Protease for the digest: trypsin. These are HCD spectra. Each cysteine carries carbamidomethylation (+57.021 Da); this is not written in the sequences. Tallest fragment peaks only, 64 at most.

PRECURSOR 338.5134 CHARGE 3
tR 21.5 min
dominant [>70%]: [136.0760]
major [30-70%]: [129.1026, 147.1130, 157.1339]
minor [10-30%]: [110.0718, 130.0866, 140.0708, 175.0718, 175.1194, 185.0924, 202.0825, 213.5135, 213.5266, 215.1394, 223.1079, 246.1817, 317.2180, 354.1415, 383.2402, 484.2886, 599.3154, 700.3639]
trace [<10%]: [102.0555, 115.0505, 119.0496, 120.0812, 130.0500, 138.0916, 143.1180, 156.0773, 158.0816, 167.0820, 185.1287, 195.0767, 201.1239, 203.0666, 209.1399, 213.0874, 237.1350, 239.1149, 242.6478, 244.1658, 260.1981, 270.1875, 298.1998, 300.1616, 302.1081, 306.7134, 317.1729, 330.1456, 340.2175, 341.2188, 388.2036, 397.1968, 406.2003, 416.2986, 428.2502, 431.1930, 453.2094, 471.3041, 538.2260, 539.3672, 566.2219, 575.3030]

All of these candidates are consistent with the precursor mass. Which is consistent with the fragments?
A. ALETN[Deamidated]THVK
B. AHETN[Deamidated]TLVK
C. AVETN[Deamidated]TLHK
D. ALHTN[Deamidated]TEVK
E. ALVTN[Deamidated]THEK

Option: A; peptide: ALETN[Deamidated]THVK. Matched b and y ion counts: 9 for A, 2 for B, 1 for C, 3 for D and 2 for E.

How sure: 0.99
Peak assignments: immonium E 102.0555, immonium H 110.0718, y1-H2O+ 129.1026, y1-NH3+ 130.0866, y1+ 147.1130, a2+ 157.1339, b2+ 185.1287, y4++ 242.6478, y2+ 246.1817, y5++ 300.1616, internal N[Deamidated]TH 354.1415, y3+ 383.2402, y7-H2O++ 406.2003, internal N[Deamidated]THV 453.2094, y4+ 484.2886, y5+ 599.3154, y6+ 700.3639